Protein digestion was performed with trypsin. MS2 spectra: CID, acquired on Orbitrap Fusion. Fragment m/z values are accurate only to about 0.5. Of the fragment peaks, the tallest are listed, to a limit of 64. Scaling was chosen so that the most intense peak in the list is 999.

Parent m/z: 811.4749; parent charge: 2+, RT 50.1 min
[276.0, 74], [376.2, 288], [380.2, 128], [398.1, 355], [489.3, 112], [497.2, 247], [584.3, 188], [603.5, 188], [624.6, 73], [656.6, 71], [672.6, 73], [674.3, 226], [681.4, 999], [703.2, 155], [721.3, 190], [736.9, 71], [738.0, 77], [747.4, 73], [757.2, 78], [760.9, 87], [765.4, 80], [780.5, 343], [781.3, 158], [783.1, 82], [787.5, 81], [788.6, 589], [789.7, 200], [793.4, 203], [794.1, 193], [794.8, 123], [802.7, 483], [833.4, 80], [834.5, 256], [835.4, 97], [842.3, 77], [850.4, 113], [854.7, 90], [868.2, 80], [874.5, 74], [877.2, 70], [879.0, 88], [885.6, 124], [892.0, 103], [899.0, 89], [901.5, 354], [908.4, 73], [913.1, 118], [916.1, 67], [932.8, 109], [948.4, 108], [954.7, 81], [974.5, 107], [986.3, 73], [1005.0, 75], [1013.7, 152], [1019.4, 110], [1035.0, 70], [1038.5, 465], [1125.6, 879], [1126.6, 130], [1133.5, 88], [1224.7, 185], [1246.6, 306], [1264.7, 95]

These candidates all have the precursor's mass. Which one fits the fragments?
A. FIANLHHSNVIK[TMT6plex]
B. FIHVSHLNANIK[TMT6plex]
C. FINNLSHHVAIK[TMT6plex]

Chosen: B (FIHVSHLNANIK[TMT6plex]).

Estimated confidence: firm, 99%
Interpreted peaks: 376.2 (y(1)), 489.3 (y(2)), 603.5 (y(3)), 674.3 (y(4)), 788.6 (y(5)), 901.5 (y(6)), 1038.5 (y(7)), 1125.6 (y(8)), 1224.7 (y(9)), 681.4 (y(10)++), 738.0 (y(11)++), 398.1 (b(3)), 497.2 (b(4)), 584.3 (b(5)), 721.3 (b(6)), 834.5 (b(7)), 948.4 (b(8)), 1019.4 (b(9)), 1133.5 (b(10)), 1246.6 (b(11)), 380.2 (b(3)-H2O), 802.7 (precursor-H2O++), 789.7 (y(5) isotope), 835.4 (b(7) isotope), 1126.6 (y(8) isotope)